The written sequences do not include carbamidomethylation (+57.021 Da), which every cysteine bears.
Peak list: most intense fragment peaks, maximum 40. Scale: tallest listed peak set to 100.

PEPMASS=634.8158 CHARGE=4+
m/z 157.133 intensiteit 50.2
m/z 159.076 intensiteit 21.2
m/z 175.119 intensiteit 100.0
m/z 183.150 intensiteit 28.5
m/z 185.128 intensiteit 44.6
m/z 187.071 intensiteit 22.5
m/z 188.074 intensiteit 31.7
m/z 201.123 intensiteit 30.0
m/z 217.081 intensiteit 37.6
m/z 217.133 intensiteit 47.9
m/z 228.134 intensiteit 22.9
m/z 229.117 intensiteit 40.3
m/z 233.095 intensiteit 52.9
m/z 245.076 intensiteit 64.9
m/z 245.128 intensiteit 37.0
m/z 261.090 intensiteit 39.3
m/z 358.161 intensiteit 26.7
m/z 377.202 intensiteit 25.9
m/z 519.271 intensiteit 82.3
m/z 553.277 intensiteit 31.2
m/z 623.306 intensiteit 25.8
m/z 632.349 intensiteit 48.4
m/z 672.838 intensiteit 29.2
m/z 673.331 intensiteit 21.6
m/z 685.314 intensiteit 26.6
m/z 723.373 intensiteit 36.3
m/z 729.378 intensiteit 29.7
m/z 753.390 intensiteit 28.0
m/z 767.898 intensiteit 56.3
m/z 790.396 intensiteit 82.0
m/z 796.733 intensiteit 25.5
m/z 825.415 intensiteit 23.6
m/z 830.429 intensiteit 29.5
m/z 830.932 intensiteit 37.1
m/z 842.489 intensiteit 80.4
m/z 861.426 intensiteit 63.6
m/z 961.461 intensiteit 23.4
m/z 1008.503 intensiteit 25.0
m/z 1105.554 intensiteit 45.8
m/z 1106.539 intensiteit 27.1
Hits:
1. ALAQDADLYLLDEPFAGVDAATEK | 0.90
Formula: C113H174N26O40
Mass error: -1.6 ppm
Explained intensity: 34%
Bond coverage: 9 of 23
Protein match: Manganese ABC transporter, ATP-binding protein (sitB, Q5LN47)
Residues: 168-191
Taxon: Ruegeria pomeroyi
Neutral mass: 2535.234 Da
Order not shown by the fragments: A1-L2, A3-D7, L8-Y9, L10-E13, G17-D19, T22-K24
Fragment matches:
- 157.13: a2
- 185.13: b2
- 228.13: AGV internal
- 358.16: LDE internal
- 377.20: y3
- 519.27: y5
- 553.28: y11++
- 685.31: b7
- 790.40: y8
- 861.43: y9
- 961.46: b9
- 1008.50: y10
- 1105.55: y11

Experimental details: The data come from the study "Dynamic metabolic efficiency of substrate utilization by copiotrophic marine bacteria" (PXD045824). Species listed for the study: Alteromonas macleodii and Ruegeria pomeroyi DSS-3. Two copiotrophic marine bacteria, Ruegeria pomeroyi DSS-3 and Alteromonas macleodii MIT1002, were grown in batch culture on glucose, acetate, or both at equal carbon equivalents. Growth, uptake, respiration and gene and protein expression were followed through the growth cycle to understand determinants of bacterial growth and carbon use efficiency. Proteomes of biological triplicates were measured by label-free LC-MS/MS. The digesting enzyme was trypsin. The mass spectrometer used for acquisition was Orbitrap Fusion.